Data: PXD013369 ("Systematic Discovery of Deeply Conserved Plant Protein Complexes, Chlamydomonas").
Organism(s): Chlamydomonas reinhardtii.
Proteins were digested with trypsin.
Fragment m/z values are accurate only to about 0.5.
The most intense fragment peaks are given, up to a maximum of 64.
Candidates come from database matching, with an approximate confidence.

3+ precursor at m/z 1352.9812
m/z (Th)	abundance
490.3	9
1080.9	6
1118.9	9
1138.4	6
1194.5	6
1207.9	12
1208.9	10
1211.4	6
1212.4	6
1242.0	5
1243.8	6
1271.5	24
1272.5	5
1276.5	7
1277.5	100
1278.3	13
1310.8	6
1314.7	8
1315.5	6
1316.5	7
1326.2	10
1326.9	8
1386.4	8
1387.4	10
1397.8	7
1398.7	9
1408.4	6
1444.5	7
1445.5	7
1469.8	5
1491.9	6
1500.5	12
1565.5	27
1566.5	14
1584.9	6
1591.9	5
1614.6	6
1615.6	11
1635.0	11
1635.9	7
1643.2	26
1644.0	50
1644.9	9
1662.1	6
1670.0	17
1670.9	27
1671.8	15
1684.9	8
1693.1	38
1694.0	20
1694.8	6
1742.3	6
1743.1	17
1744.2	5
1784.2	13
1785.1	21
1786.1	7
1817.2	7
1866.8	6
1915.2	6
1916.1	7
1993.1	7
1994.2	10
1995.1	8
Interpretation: DIPTFVVGVN[Deamidated]EGDYKHEYPIISNASC[Carbamidomethyl]TTNC[Carbamidomethyl]LAPFVK (possible, 45%) / DIPTFVVGVNEGDYKHEYPIISN[Deamidated]ASC[Carbamidomethyl]TTNC[Carbamidomethyl]LAPFVK (unlikely, 15%) / DIPTFVVGVNEGDYKHEYPIISNASC[Carbamidomethyl]TTN[Deamidated]C[Carbamidomethyl]LAPFVK (unlikely, 10%) / anything else (unlikely, 30%)
These differ only in where the modification sits.
Precursor neutral mass: 4055.922 Da
Explained peaks (first sequence): {"y30++": 1693.1, "y27++": 1565.5, "y29++": 1643.2, "y15": 1670.0, "b32++": 1784.2, "y18 13C": 1994.2, "y4": 490.3, "y12": 1397.8, "y18": 1993.1, "y31++": 1742.3, "b21++": 1194.5, "y34++": 1915.2, "b20++": 1138.4, "y11": 1310.8, "y28++": 1614.6, "y33++": 1866.8}